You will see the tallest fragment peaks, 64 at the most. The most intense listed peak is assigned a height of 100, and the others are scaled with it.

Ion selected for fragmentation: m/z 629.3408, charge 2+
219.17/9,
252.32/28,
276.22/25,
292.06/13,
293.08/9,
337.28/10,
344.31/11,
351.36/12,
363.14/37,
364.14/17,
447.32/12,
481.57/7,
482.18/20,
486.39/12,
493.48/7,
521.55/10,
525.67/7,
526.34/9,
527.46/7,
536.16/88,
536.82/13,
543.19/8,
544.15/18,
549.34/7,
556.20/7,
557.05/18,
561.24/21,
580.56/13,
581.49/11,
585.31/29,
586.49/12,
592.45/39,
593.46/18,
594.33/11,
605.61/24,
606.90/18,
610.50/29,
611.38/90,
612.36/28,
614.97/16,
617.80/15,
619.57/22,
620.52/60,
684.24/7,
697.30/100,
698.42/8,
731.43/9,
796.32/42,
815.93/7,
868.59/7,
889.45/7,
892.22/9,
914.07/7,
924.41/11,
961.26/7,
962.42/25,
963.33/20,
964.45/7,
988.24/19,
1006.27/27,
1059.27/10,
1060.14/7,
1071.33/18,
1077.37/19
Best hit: SVFQVSQMVAR(+6), probability 99%
Calculated monoisotopic mass: 1256.6643 Da
Intensity explained: 41%
Bonds covered: 9 of 10
From protein: Carbonyl reductase [NADPH] 2 (Cbr2, P08074)
Measured neutral mass: 1256.667 Da
Order not fixed by the main ion series: S1-V2
Peak labels:
- y2, 252.32
- y3, 351.36
- y4, 482.18
- y9^2, 536.16
- b5-H2O, 543.19
- b5-NH3, 544.15
- b5, 561.24
- y5, 610.50
- p-H2O^2, 620.52
- y6, 697.30
- y6 13C, 698.42
- y7, 796.32
- b8-H2O, 889.45
- y8, 924.41
- b9, 1006.27
- y9, 1071.33
- b10, 1077.37

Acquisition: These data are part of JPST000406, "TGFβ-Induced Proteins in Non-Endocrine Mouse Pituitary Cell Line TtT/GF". Taxon: Mus musculus. TtT/GF cells SILAC-labelled (light Arg/Lys vs 13C6 Arg/Lys); vehicle (light) mixed with TGFβ or SB431542 (heavy) samples; proteins fractionated into about 24 fractions; LC-MS/MS on LTQ Orbitrap. Conditions of this sample: strain: TtT/GF; material: cultured cells; silac mix: vehicle (light) and SB431542 TGFβ receptor I inhibitor (heavy); fraction: fraction 20. The proteins underwent trypsin digestion. Mass spectrometer used: LTQ Orbitrap. Fragments were measured at unit resolution, so match them within 0.5 m/z.